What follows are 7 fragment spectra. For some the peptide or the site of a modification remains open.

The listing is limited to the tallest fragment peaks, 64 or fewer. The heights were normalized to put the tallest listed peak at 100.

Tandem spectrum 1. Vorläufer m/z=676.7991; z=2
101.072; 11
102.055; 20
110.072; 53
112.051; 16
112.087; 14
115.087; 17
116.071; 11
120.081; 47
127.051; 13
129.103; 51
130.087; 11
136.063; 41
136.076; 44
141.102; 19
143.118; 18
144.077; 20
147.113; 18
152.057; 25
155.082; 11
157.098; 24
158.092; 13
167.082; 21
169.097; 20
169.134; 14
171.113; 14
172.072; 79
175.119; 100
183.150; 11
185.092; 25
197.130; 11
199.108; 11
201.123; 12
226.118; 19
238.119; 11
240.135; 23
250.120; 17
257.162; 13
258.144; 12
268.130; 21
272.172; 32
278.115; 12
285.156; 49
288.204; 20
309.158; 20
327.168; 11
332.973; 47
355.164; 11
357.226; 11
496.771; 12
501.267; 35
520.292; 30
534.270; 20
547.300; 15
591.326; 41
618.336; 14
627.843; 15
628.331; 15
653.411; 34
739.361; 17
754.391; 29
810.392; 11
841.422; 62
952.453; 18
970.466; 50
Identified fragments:
y(1) 175.12
y(2) 288.20
b(2) 172.07
b(3) 285.16
y(1)-NH3 158.09
y(3)-H3PO4 357.23
y(4)-H3PO4 520.29
y(5)-H3PO4 591.33
y(6)-H3PO4 754.39
y(7)-H3PO4 841.42
y(8)-H3PO4 970.47
b(3)-NH3 268.13
a(2) 144.08
a(3) 257.16
Imm-E 102.06
Imm-R-NH3 112.09
Imm-Y 136.08
Best candidate: NGLESYAYS[Phospho]LR
Confidence: 0.98
Other possibilities: none close

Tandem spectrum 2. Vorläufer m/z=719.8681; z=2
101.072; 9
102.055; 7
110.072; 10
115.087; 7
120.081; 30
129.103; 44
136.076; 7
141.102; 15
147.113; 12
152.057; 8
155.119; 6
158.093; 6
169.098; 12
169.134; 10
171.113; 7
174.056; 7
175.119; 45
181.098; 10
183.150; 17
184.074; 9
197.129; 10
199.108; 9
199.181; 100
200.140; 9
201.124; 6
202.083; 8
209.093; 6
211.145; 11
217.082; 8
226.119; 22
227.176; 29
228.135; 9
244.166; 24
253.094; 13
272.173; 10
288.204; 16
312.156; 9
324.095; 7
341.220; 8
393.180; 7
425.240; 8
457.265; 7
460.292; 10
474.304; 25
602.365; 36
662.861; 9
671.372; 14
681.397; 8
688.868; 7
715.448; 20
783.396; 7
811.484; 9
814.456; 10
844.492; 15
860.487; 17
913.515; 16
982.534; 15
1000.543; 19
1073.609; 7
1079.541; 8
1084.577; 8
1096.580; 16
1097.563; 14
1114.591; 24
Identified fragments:
y(1) 175.12
y(2) 288.20
y(4) 474.30
y(5) 602.37
y(6) 715.45
y(7) 844.49
b(2) 227.18
b(3) 341.22
y(1)-NH3 158.09
y(8)-H3PO4 913.52
y(8)-H3PO4 2+ 457.27
y(9)-H3PO4 1000.54
y(10)-H3PO4 1114.59
a(2) 199.18
Imm-Q 101.07
Imm-E 102.06
Best candidate: LINSS[Phospho]EIQSVLR
Confidence: 0.95
Other possibilities: LINS[Phospho]SEIQSVLR, 0.05
Same sequence; the site is what is uncertain.
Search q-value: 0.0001

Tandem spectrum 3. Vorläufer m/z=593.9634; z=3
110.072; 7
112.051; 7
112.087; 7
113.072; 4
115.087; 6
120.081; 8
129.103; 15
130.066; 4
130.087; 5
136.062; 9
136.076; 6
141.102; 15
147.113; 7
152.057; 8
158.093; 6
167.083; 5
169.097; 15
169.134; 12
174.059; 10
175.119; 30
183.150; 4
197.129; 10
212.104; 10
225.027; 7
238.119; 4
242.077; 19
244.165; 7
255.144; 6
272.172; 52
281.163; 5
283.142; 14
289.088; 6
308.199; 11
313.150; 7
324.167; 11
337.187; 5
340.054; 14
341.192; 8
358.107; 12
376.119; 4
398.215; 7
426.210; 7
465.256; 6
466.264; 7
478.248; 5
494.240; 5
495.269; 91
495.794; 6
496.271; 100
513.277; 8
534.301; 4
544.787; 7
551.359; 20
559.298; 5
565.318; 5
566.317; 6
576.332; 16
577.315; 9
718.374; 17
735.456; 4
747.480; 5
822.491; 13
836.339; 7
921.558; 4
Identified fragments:
y(1) 147.11
y(8) 718.37
b(8) 836.34
y(1)-H2O 129.10
y(1)-NH3 130.09
b(6)-H3PO4 496.27
Imm-R-NH3 112.09
Best candidate: GGRT[Phospho]AAQNIIPSSTGAAK
Confidence: 0.60
Other possibilities: something else, 0.40

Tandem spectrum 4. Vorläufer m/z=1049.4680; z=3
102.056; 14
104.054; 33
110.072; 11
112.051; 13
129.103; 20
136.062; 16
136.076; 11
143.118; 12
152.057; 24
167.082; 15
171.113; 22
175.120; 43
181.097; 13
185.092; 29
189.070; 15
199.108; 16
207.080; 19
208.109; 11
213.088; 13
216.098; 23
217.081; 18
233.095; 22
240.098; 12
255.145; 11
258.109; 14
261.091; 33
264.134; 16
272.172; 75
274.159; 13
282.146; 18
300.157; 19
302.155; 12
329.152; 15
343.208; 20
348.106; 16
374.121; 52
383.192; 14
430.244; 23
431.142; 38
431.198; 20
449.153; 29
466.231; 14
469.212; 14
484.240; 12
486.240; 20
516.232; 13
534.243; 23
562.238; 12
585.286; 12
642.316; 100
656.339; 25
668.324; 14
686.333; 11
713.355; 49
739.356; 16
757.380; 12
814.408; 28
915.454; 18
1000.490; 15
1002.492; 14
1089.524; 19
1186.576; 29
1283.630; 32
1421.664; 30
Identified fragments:
y(1) 175.12
y(2) 272.17
y(3) 343.21
y(4) 430.24
y(6) 656.34
y(7) 713.36
y(8) 814.41
y(9) 915.45
y(10) 1002.49
y(11) 1089.52
y(12) 1186.58
y(13) 1283.63
y(13) 2+ 642.32
b(2) 261.09
b(4) 449.15
b(5) 562.24
y(2)-NH3 255.15
b(3)-H2O 374.12
b(4)-H2O 431.14
a(1) 102.06
a(2) 233.10
a(5) 534.24
int. GI-CO 143.12
int. PS-H2O 167.08
int. GI 171.11
int. PT-H2O 181.10
int. PS 185.09
int. MG 189.07
int. PT 199.11
int. ES 217.08
int. PPS-H2O 264.13
int. PPS 282.15
int. PTT 300.16
int. MGI 302.16
Imm-M 104.05
Best candidate: EMMGIPTTTTTTAATTSS[Phospho]PPSSTTGPESAPR
Confidence: 0.15
Other possibilities: EMMGIPT[Phospho]TTTTTAATTSSPPSSTTGPESAPR, 0.15; EMMGIPTT[Phospho]TTTTAATTSSPPSSTTGPESAPR, 0.10; EMMGIPTTT[Phospho]TTTAATTSSPPSSTTGPESAPR, 0.10; something else, 0.50
Same sequence; the site is what is uncertain.

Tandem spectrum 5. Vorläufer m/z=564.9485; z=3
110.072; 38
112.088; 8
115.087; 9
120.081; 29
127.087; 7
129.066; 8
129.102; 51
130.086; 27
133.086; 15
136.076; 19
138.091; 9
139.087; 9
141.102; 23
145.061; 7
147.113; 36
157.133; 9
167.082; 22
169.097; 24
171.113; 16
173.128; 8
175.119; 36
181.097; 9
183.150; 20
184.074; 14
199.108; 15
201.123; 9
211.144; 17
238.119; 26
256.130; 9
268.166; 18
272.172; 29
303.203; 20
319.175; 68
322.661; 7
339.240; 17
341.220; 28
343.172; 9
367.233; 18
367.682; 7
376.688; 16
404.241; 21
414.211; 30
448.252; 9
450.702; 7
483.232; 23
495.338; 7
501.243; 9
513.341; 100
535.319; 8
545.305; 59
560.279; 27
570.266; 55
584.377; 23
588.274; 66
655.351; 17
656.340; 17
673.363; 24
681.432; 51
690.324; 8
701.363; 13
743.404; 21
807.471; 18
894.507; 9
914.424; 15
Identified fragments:
y(1) 147.11
y(3) 303.20
y(5) 513.34
y(6) 584.38
y(7) 681.43
y(7) 2+ 341.22
b(3) 343.17
b(4) 414.21
b(5) 501.24
b(6) 588.27
b(7) 701.36
y(1)-H2O 129.10
y(1)-NH3 130.09
y(9)-H3PO4 807.47
y(9)-H3PO4 2+ 404.24
y(10)-H3PO4 894.51
b(5)-H2O 483.23
b(6)-H2O 570.27
b(10)-H3PO4 914.42
a(6) 560.28
a(7) 673.36
int. PLG 268.17
int. PLGV 367.23
Imm-R-NH3 112.09
Best candidate: RGEASSISGS[Phospho]PAPLGVK
Confidence: 0.85
Other possibilities: RGEASSIS[Phospho]GSPAPLGVK, 0.10
Same sequence; the site is what is uncertain.
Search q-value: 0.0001

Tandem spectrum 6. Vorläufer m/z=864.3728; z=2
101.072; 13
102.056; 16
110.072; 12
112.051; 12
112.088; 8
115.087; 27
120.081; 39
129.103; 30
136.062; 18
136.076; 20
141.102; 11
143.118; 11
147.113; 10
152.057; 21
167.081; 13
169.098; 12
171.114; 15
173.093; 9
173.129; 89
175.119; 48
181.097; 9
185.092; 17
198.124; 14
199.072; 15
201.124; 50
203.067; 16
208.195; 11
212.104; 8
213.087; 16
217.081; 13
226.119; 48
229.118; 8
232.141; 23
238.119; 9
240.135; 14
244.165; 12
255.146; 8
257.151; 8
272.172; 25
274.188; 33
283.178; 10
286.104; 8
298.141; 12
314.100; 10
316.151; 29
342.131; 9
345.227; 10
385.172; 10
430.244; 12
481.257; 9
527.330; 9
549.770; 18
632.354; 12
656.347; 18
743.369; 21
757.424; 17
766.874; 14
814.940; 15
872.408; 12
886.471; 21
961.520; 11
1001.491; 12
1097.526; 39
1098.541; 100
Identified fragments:
y(1) 175.12
y(2) 232.14
y(3) 345.23
b(2) 201.12
b(3) 316.15
y(5)-H3PO4 527.33
y(7)-H3PO4 757.42
y(8)-H3PO4 886.47
y(9)-H3PO4 1001.49
y(10)-H3PO4 1098.54
b(3)-H2O 298.14
b(4)-H2O 385.17
a(2) 173.13
int. EPD 342.13
Imm-E 102.06
Imm-R-NH3 112.09
Best candidate: SLDSEPDETES[Phospho]LLGR
Confidence: 0.95
Other possibilities: SLDSEPDET[Phospho]ESLLGR, 0.05
Same sequence; the site is what is uncertain.

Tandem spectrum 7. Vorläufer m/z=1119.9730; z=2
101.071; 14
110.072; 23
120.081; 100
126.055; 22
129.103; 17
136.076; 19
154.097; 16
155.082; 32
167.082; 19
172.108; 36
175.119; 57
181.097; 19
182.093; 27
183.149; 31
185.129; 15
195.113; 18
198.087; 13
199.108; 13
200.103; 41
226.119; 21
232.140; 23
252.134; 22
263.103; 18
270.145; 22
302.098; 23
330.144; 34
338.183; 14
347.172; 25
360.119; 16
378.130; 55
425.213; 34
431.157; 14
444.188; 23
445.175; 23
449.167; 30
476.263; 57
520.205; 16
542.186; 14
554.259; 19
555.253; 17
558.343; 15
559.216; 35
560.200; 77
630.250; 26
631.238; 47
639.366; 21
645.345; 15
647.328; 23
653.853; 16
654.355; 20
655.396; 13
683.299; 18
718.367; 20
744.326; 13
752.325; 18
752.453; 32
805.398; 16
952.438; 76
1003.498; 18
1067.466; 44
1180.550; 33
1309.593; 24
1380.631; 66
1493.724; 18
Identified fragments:
y(1) 175.12
y(2) 338.18
y(3) 425.21
y(4) 554.26
y(5) 683.30
b(2) 200.10
b(3) 347.17
y(6)-H3PO4 752.33
y(8)-H3PO4 952.44
y(9)-H3PO4 1067.47
y(10)-H3PO4 1180.55
y(11)-H3PO4 1309.59
y(12)-H3PO4 1380.63
y(13)-H3PO4 1493.72
b(2)-H2O 182.09
b(3)-NH3 330.14
b(4)-H2O 444.19
b(4)-NH3 445.18
b(5)-H2O 559.22
b(5)-NH3 560.20
b(6)-H2O 630.25
b(6)-NH3 631.24
b(7)-NH3 744.33
a(1) 101.07
a(2) 172.11
int. AI 185.13
int. FD 263.10
int. DDA 302.10
int. FDD 378.13
int. AFDD 449.17
Imm-F 120.08
Imm-Y 136.08
Best candidate: QAFDDAIAELDSLS[Phospho]EESYR
Confidence: 0.90
Other possibilities: QAFDDAIAELDS[Phospho]LSEESYR, 0.05
Same sequence; the site is what is uncertain.

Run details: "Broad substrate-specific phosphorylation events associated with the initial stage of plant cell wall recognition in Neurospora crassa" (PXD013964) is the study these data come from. Material from Neurospora crassa was analysed. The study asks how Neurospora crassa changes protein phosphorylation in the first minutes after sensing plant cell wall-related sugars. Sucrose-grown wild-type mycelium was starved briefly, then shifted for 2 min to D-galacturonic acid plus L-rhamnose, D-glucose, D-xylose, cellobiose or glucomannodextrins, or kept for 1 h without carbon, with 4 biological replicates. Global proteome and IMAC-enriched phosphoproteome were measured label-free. Digestion protease: trypsin. The mass spectrometer was Q Exactive.